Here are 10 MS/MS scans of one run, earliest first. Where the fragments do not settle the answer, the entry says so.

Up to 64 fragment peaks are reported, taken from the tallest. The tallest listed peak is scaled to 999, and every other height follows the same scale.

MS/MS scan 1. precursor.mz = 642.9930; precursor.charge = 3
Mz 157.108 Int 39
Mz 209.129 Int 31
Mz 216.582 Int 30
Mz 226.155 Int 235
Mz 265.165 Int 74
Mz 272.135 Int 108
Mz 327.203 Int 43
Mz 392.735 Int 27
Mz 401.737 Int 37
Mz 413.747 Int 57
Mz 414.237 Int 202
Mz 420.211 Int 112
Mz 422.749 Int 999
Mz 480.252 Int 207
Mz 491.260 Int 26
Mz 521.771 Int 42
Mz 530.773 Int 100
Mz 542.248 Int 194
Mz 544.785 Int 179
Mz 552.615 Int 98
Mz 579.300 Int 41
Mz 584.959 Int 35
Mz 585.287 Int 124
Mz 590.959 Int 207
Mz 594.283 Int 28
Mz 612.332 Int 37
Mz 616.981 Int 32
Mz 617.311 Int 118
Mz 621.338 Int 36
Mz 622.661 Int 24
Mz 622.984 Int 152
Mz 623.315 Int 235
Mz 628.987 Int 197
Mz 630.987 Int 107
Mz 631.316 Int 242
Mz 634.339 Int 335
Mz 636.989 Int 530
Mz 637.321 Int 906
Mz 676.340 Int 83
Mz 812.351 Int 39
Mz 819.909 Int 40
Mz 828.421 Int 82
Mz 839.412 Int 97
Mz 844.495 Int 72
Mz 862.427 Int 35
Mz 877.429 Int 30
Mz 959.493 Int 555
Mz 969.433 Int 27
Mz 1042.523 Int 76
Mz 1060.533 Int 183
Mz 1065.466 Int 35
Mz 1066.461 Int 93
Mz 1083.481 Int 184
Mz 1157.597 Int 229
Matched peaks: y6 (844.50), y6++ (422.75), y8++ +ED (544.79), y14++ (828.42), y14+++ (552.62), y15+++ +D (590.96), b2 +RD (272.14), b8 (839.41), b8++ (420.21), b10 +ED (1083.48), b10++ (542.25), y1-H2O (157.11), y6-NH3++ (414.24), y14-NH3++ (819.91), y15-NH3++ (877.43), b5-NH3 (579.30), b10-H2O (1065.47), b10-NH3 (1066.46), precursor-H2O+++ (636.99), precursor-NH3+++ (637.32)
Suggested sequence: RDARPAGDEDPYRRPR
Conf.: tentative, 60%
Next best: none found

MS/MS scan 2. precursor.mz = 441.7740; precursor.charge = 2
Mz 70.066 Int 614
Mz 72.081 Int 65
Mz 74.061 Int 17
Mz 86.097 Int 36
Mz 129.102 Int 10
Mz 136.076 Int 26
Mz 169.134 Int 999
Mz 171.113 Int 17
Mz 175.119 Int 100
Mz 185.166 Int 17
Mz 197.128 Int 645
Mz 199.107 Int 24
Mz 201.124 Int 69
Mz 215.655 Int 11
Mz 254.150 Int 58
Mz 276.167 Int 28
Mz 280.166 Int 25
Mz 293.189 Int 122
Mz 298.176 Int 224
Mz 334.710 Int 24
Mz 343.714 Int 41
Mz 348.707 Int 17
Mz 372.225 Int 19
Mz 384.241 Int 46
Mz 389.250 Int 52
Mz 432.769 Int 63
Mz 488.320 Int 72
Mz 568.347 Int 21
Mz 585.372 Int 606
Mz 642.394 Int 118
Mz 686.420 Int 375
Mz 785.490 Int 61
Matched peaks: y1 +R (175.12), y2 +T (276.17), y3 +L (389.25), y4 +V (488.32), y5 +P (585.37), y5++ (293.19), y6 +T (686.42), y6++ (343.71), y7 +V (785.49), b2 +PV (197.13), b3 +T (298.18), y3-NH3 (372.23), y5-NH3 (568.35), y6-H2O++ (334.71), y7-H2O++ (384.24), b3-H2O (280.17), a2 (169.13), precursor-H2O++ (432.77), internal-TP-CO (171.11), internal-TP (199.11), internal-VT (201.12), immonium P (70.07), immonium V (72.08), immonium T (74.06), immonium L/I (86.10)
Suggested sequence: PVTPVLTR
Conf.: confident, 99%
Next best: none found

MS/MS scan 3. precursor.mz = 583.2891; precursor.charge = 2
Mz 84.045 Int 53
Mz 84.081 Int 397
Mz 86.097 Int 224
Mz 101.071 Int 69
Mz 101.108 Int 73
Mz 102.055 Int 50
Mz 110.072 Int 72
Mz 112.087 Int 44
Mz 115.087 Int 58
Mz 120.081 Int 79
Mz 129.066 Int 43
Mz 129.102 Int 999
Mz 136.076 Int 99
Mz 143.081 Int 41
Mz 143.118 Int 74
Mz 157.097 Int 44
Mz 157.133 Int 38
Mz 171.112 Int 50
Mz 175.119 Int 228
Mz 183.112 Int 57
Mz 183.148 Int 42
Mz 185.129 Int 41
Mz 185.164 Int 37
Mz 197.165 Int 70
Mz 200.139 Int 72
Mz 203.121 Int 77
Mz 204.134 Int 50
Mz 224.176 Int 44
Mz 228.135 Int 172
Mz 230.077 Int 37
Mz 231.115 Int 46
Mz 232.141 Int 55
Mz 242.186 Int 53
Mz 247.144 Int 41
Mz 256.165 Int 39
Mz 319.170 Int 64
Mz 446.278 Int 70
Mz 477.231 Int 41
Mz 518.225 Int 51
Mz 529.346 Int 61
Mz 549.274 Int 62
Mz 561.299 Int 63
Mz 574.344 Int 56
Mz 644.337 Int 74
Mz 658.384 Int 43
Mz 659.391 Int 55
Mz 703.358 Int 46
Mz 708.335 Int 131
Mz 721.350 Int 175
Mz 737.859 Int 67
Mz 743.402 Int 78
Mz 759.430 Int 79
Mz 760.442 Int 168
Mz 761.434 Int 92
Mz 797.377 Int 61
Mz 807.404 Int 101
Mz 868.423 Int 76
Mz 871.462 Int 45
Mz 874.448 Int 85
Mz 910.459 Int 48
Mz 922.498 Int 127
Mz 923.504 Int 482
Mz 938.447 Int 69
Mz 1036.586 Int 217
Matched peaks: y1 +R (175.12), y5 (561.30), y6 +M[+15.9949] (708.34), y7 +V (807.40), y8 +M (938.45), b2 +GA (129.07), b3 +V (228.14), y6-CH4SO (644.34), y7-CH4SO (743.40), y8-CH4SO (874.45), a2 (101.07), a3 (200.14), immonium L/I (86.10), immonium R-NH3 (112.09)
Suggested sequence: GAVMVM[+15.9949]ADLSR
Conf.: confident, 99%
Next best: none found

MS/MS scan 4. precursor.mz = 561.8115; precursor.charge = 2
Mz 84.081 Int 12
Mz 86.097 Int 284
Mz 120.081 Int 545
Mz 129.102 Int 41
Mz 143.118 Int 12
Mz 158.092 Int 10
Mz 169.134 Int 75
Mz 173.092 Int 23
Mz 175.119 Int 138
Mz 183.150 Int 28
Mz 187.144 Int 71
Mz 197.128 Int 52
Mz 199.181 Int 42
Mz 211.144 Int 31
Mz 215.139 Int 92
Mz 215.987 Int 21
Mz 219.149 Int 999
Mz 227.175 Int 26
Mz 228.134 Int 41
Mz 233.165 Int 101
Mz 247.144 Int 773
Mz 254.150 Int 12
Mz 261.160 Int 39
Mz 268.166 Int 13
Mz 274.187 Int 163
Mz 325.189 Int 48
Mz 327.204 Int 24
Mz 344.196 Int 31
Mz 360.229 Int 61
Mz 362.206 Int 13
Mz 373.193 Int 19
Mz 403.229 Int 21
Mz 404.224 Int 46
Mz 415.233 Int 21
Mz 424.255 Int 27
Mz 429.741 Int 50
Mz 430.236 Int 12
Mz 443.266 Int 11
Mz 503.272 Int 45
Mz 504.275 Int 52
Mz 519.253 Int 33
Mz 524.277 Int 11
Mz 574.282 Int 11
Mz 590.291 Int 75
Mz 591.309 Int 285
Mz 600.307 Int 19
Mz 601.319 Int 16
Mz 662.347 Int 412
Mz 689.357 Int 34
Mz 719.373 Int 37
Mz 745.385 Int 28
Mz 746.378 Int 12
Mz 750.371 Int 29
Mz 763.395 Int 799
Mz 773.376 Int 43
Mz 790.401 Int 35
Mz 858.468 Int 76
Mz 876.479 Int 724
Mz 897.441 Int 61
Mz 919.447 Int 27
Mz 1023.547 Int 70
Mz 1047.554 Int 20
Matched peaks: y1 +R (175.12), y2 +V (274.19), y3 +E (403.23), y4 +T (504.28), y5 +S (591.31), y6 +A (662.35), y7 +T (763.40), y8 +L (876.48), y9 +F (1023.55), b2 +VF (247.14), b3 +L (360.23), y1-NH3 (158.09), y5-NH3 (574.28), y7-H2O (745.39), y7-H2O++ (373.19), y8-H2O (858.47), y8-H2O++ (429.74), y9-H2O++ (503.27), b4-H2O (443.27), a2 (219.15), internal-TA (173.09), internal-LT-CO (187.14), internal-LT-H2O (197.13), internal-LT (215.14), internal-FL-CO (233.17), internal-FL (261.16), internal-FLT-H2O (344.20), internal-FLT (362.21), immonium L/I (86.10), immonium F (120.08)
Suggested sequence: VFLTASTEVR
Conf.: confident, 99%
Next best: none found
Probably mixed in: LPVQVVKETVADSAAR, 3+, precursor 561.65. Ions: b2 (211.14), y4 (404.22), y5 (519.25), y6 (590.29), y7 (689.36), y8 (790.40), y9 (919.45)

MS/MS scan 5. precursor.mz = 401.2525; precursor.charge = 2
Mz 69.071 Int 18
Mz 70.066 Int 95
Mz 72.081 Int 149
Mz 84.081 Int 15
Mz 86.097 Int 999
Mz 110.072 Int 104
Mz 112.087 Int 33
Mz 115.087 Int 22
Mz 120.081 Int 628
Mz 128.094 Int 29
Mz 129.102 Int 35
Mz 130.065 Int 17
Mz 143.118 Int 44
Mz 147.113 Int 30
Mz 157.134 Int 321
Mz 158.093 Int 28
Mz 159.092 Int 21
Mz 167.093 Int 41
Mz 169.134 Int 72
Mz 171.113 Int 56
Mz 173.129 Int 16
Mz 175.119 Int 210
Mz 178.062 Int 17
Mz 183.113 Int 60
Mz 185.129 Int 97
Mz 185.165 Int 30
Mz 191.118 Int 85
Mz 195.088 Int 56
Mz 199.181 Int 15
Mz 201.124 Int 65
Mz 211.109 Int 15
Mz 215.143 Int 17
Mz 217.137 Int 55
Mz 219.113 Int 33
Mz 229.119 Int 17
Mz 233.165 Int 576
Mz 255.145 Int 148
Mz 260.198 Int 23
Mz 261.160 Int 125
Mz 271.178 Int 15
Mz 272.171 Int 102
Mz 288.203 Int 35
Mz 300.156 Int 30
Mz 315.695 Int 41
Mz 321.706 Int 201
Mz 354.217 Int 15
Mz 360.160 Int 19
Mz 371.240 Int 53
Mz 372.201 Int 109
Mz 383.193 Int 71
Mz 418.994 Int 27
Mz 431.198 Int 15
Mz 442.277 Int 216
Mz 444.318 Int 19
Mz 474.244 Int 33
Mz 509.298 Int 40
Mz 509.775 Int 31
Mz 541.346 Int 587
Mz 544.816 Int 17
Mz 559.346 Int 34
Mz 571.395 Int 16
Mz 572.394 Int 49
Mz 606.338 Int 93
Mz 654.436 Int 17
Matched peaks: y1 +R (175.12), y2 +P (272.17), y3 +V (371.24), y4 +A (442.28), y5 +V (541.35), y5++ (271.18), y6 +I (654.44), b2 +FI (261.16), y1-NH3 (158.09), y2-NH3 (255.15), y3-NH3 (354.22), a2 (233.17), internal-VA-CO (143.12), internal-VA (171.11), immonium P (70.07), immonium V (72.08), immonium L/I (86.10), immonium R-NH3 (112.09), immonium F (120.08)
Suggested sequence: FIVAVPR
Conf.: confident, 99%
Next best: none found

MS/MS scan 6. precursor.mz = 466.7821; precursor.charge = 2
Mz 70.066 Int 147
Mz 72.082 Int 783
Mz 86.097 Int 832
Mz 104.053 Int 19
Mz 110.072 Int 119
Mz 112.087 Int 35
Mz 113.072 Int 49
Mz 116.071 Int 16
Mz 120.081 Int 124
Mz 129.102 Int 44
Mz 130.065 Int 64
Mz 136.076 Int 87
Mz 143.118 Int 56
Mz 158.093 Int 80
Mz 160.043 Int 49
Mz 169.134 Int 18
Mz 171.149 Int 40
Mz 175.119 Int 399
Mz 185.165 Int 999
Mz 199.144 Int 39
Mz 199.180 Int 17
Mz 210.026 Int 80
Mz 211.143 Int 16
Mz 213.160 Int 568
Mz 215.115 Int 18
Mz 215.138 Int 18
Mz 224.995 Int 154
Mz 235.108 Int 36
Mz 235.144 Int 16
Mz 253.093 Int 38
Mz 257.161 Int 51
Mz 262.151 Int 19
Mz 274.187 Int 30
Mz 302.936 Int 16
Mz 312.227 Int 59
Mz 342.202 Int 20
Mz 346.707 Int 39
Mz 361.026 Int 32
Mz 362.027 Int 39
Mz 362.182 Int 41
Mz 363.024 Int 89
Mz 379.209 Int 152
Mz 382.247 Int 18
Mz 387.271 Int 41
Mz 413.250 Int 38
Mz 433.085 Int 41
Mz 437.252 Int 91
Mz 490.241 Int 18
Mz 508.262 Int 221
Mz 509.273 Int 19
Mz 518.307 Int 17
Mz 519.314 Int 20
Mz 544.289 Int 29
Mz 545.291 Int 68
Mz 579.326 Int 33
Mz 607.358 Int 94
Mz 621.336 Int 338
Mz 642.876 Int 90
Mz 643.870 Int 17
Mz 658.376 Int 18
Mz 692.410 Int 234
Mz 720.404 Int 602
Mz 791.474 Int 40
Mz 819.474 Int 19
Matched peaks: y1 +R (175.12), y3 +FG (379.21), y5 +LE (621.34), y6 +V (720.40), y7 +V (819.47), b2 +LV (213.16), b3 +V (312.23), y1-NH3 (158.09), y2-NH3 (215.12), y3-NH3 (362.18), y4-H2O (490.24), a2 (185.17), internal-VV-CO (171.15), internal-VV (199.14), internal-VLE (342.20), immonium V (72.08), immonium L/I (86.10), immonium R-NH3 (112.09), immonium F (120.08)
Suggested sequence: LVVLEFGR
Conf.: confident, 99%
Next best: none found
Probably mixed in: LPRPLDVVAYVR, 3+, precursor 466.61. Ions: b2 (211.14), y2 (274.19), y3 (437.25), y5 (607.36), b6 (692.41), b7 (791.47)

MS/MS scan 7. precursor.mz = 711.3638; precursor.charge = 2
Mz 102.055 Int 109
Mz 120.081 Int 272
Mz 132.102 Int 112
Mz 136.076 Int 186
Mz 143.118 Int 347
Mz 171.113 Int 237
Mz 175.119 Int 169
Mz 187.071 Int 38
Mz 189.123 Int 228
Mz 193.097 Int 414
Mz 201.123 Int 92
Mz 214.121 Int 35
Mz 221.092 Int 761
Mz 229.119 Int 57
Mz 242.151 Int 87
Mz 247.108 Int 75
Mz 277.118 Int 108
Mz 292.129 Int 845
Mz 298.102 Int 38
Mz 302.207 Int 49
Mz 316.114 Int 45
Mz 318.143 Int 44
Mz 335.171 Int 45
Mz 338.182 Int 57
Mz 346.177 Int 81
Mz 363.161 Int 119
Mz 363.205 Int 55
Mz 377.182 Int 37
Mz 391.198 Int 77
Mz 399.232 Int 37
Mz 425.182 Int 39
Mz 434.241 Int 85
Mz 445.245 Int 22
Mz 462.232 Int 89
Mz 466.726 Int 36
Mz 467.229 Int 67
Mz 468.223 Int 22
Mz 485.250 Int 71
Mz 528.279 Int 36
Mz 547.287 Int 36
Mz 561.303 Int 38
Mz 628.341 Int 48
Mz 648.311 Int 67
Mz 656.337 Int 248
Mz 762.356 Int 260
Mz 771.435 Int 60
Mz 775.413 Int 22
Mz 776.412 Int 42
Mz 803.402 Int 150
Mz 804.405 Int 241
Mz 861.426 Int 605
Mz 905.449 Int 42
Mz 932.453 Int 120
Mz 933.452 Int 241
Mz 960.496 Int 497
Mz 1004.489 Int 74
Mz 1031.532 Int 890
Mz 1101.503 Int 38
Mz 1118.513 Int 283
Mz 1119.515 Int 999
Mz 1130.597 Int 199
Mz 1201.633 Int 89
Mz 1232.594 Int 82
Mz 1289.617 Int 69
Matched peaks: y1 +R (175.12), y2 +Y (338.18), y3 +F (485.25), y4 +Y (648.31), y5 +N (762.36), y6 +V (861.43), y7 +V (960.50), y8 +A (1031.53), y9 +V (1130.60), y10 +A (1201.63), b2 +GY (221.09), b3 +A (292.13), b4 +V (391.20), b5 +A (462.23), b6 +V (561.30), y3-NH3 (468.22), a2 (193.10), a4 (363.21), a5 (434.24), internal-AV-CO (143.12), internal-AV (171.11), internal-VN (214.12), internal-AVA (242.15), internal-VNY (377.18), internal-NYF (425.18), immonium F (120.08), immonium Y (136.08)
Suggested sequence: GYAVAVVNYFYR
Conf.: confident, 99%
Next best: none found

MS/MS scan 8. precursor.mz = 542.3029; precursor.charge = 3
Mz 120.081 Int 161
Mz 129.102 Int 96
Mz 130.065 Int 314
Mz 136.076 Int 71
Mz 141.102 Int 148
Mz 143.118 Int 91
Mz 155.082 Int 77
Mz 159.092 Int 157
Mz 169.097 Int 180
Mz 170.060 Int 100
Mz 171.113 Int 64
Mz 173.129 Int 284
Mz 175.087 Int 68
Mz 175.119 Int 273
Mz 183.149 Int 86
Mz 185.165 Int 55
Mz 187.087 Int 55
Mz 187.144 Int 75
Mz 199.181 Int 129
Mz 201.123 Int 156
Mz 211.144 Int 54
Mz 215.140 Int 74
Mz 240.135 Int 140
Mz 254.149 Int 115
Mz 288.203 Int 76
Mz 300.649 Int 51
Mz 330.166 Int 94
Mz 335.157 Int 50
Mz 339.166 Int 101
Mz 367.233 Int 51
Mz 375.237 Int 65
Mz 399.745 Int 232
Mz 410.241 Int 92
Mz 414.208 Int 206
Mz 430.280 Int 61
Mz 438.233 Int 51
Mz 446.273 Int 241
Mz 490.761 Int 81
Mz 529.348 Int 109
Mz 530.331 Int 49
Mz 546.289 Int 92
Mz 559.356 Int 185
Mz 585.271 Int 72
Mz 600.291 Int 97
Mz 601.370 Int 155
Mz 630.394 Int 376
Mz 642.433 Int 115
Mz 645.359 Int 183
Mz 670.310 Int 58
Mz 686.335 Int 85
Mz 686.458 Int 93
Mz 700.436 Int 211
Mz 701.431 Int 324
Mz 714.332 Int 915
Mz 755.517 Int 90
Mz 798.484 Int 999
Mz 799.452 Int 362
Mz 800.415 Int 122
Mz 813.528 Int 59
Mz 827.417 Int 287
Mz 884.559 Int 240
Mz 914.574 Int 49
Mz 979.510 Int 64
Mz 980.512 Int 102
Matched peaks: y1 +R (175.12), y2 +L (288.20), y3 +S (375.24), y4 +A (446.27), y5 +L (559.36), y6 +A (630.39), y7 +A (701.43), y8 +P (798.48), y8++ (399.75), b4 (414.21), b5 +W (600.29), b5++ (300.65), b6 +N (714.33), b7 +L (827.42), a6 (686.34), internal-PA-CO (141.10), internal-PA (169.10), internal-LP-CO (183.15), internal-LP (211.14), internal-PAA (240.14), immonium W (159.09)
Suggested sequence: DRAAWNLPAALASLR
Conf.: confident, 99%
Next best: none found
Probably mixed in: TVELLVALAR, 2+, precursor 542.84. Ions: b2 (201.12), b3 (330.17), y4 (430.28), y5 (529.35), y6 (642.43), y7 (755.52), y8 (884.56)

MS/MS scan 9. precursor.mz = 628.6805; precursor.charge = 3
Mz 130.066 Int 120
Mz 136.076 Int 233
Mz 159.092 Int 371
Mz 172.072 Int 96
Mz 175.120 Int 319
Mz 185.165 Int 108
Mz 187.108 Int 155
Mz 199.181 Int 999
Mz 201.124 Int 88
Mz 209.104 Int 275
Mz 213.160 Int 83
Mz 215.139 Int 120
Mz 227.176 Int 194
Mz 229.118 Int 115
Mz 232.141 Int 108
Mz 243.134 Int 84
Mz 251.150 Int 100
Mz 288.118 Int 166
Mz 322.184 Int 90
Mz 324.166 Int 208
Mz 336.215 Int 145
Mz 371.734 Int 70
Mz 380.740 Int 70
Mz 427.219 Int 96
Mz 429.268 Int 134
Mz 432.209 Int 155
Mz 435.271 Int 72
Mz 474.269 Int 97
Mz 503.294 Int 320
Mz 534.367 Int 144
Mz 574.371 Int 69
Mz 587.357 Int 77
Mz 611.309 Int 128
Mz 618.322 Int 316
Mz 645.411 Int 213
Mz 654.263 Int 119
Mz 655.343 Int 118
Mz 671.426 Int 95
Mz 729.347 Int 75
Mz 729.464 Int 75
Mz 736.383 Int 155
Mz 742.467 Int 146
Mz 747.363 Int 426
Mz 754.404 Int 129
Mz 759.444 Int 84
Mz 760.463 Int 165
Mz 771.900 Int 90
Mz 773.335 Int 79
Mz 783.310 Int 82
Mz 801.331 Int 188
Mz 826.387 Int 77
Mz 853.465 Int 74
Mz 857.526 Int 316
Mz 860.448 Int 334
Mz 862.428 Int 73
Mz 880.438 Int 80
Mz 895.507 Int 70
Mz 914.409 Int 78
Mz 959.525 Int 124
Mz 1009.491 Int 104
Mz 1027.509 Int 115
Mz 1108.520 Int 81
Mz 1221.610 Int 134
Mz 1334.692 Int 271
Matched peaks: y2 +AP (187.11), y3 +H (324.17), y7 (760.46), y7++ (380.74), y8 +P (857.53), y8++ (429.27), y13++ (736.38), b2 +LI (227.18), b7 (880.44), b8 +F (1027.51), b10 +PP (1221.61), b10++ (611.31), b11 +L (1334.69), b7-H2O (862.43), b7-NH3++ (432.21), b8-H2O (1009.49), a2 (199.18), internal-LLHA (435.27), internal-PPLLL (534.37), internal-PLLLH (574.37), internal-PLLLHA (645.41), internal-PPLLLH (671.43), immonium W (159.09)
Suggested sequence: LIWQDHSFPPLLLHAP
Conf.: fairly confident, 90%
Next best: none found
Probably mixed in: GNPTVEVEVVLEDGTLGR, 3+, precursor 628.66. Ions: b2 (172.07), y1 (175.12), y2 (232.14), y5 (503.29), y6 (618.32), y7 (747.36), y8 (860.45)

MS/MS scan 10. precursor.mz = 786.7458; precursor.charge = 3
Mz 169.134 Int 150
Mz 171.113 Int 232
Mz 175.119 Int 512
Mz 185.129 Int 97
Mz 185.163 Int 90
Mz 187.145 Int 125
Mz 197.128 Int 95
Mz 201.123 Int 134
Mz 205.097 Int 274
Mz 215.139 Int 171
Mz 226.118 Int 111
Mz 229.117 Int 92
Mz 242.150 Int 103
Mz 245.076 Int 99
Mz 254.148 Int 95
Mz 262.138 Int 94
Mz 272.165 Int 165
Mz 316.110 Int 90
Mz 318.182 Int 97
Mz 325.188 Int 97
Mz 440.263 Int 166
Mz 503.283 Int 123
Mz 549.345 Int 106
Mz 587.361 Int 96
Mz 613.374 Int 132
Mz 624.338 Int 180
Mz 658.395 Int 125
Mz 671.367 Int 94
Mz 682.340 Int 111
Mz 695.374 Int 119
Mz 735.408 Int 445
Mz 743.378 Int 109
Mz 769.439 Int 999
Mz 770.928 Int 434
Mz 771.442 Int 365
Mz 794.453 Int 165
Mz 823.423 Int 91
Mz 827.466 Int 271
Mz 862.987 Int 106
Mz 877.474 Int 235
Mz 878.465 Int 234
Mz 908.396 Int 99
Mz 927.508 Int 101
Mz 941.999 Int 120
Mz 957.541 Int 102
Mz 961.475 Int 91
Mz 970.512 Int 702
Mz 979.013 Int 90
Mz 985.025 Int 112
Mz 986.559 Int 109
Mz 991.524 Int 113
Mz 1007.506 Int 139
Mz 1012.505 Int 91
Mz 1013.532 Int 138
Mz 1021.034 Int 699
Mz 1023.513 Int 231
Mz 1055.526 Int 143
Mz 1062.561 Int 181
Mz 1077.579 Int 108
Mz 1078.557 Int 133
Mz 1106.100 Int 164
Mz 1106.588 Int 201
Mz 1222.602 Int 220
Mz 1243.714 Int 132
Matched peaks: y1 +R (175.12), y5 (587.36), y6 +A (658.40), y9 +ADL (957.54), y14++ (769.44), y16++ +TD (877.47), y17++ +E (942.00), y18++ +G (970.51), y19++ +T (1021.03), y20++ +L (1077.58), y21++ +G (1106.10), b2 +FG (205.10), b3 +L (318.18), internal-LAG (242.15)
Suggested sequence: FGLTGETDPVRVEADLAGLIER
Conf.: confident, 99%
Next best: none found

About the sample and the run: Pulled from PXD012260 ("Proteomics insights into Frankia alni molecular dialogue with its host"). This sample is of Frankia alni ACN14a origin. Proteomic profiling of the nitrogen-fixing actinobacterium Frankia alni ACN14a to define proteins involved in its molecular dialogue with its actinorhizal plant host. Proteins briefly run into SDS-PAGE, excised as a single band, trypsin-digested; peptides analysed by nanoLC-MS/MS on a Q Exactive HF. Conditions of this sample: strain: ACN14a. Protein digestion was performed with trypsin.